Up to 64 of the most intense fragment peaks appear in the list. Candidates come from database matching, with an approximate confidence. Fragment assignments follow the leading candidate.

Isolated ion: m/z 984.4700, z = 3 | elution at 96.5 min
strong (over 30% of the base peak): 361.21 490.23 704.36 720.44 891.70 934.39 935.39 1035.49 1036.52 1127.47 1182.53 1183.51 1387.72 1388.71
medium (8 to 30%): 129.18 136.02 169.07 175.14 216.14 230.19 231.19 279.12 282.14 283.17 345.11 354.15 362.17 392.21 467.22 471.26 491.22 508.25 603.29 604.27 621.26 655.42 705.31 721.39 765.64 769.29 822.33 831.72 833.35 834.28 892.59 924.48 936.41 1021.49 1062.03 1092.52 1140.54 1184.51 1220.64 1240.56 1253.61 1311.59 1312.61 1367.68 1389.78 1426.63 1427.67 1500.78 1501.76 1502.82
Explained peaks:
| m/z | ion |
|---|---|
| 136.02 | immonium Y |
| 175.14 | y1 |
| 230.19 | b2 |
| 345.11 | b3 |
| 361.21 | y2 |
| 362.17 | y2 13C |
| 490.23 | y3 |
| 508.25 | b4 |
| 603.29 | y4 |
| 621.26 | b5 |
| 704.36 | y5 |
| 705.31 | y5 13C |
| 720.44 | b6 |
| 721.39 | b6 13C |
| 833.35 | y6 |
| 924.48 | b8 |
| 934.39 | y7 |
| 935.39 | y7 13C |
| 1035.49 | y8 |
| 1036.52 | y8 13C |
| 1140.54 | b10 |
| 1182.53 | y9 |
| 1183.51 | y9 13C |
| 1253.61 | b11 |
| 1311.59 | y10 |
| 1312.61 | y10 13C |
| 1426.63 | y11 |
| 1427.67 | y11 13C |
Interpretation: TKDYIVGFTDLGNTDEFTTETLEWR
Reliability: 0.99
Close rivals: none found
PTMs: none | Theoretical neutral mass: 2950.3872 Da | Error: +0.3 ppm | Share of listed intensity explained: 56% | Bond coverage: 19 of 24 | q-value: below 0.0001 | Observed mass: 2950.388 Da | Residues the ladder does not order: T1-K2, G7-F8, T9-D10, G12-T14

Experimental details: The sample is from Xenopus laevis. Sample conditions: material: egg extract; extract: biotinylated H3.3 N-terminal tail peptide pull-down, streptavidin beads. Proteolysis was carried out with trypsin. Mass spectrometer: Orbitrap Fusion. Fragmentation method: HCD. The fragment scans are low resolution (about ±0.5 m/z).